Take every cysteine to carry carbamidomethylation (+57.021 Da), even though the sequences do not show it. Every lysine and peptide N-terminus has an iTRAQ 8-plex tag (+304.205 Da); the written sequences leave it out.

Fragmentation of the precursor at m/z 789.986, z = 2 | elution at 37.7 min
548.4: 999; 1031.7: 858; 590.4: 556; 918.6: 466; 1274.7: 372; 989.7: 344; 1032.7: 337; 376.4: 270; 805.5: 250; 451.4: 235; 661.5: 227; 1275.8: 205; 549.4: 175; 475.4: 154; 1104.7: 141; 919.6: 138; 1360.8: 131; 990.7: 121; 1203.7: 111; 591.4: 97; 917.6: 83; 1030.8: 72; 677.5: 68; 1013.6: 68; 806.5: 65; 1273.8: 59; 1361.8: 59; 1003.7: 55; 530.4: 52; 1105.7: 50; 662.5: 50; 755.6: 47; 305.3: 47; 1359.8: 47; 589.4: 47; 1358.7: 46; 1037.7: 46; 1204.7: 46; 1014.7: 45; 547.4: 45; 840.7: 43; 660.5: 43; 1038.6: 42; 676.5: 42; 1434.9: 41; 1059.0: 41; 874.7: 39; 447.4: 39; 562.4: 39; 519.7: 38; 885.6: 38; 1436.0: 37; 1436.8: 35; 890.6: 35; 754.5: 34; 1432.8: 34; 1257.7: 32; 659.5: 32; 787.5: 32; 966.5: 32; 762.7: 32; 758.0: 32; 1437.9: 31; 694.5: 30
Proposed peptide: AVDSQILPK, 99%
Mods: only the fixed ones
Monoisotopic mass: 1577.9602 Da
Share of listed intensity explained: 75%
Measured neutral mass: 1577.957 Da
Residues whose order the peaks leave open: none
Interpreted peaks:
548.4: 999 "y2"; 1031.7: 858 "b7"; 590.4: 556 "b3"; 918.6: 466 "b6"; 1274.7: 372 "none"; 989.7: 344 "y6"; 1032.7: 337 "b7 M+1"; 376.4: 270 "b1"; 805.5: 250 "b5"; 451.4: 235 "y1"; 661.5: 227 "y3"; 1275.8: 205 "none"; 549.4: 175 "y2 M+1"; 475.4: 154 "b2"; 1104.7: 141 "y7"; 919.6: 138 "b6 M+1"; 1360.8: 131 "none"; 990.7: 121 "y6 M+1"; 1203.7: 111 "y8"; 591.4: 97 "b3 M+1"; 917.6: 83 "none"; 1030.8: 72 "none"; 677.5: 68 "b4"; 1013.6: 68 "b7-H2O"; 806.5: 65 "b5 M+1"; 1273.8: 59 "none"; 1361.8: 59 "none"; 1003.7: 55 "a7"; 530.4: 52 "y2-H2O"; 1105.7: 50 "y7 M+1"; 662.5: 50 "y3 M+1"; 755.6: 47 "none"; 305.3: 47 "none"; 1359.8: 47 "none"; 589.4: 47 "none"; 1358.7: 46 "none"; 1037.7: 46 "none"; 1204.7: 46 "y8 M+1"; 1014.7: 45 "none"; 547.4: 45 "none"; 840.7: 43 "none"; 660.5: 43 "none"; 1038.6: 42 "none"; 676.5: 42 "none"; 1434.9: 41 "none"; 1059.0: 41 "none"; 874.7: 39 "none"; 447.4: 39 "a2"; 562.4: 39 "a3"; 519.7: 38 "none"; 885.6: 38 "y5-NH3"; 1436.0: 37 "none"; 1436.8: 35 "none"; 890.6: 35 "a6"; 754.5: 34 "none"; 1432.8: 34 "none"; 1257.7: 32 "none"; 659.5: 32 "b4-H2O"; 787.5: 32 "b5-H2O"; 966.5: 32 "none"; 762.7: 32 "none"; 758.0: 32 "none"; 1437.9: 31 "none"; 694.5: 30 "none"

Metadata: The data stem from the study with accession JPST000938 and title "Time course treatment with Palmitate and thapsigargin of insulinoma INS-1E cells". Derived from Rattus rattus. Experimental condition: material: INS-1E insulinoma cells; strain: INS-1E. The enzyme used for digestion was trypsin. Acquired on LTQ Orbitrap Velos with CID. Low-resolution MS/MS; allow 0.5 m/z on fragment masses.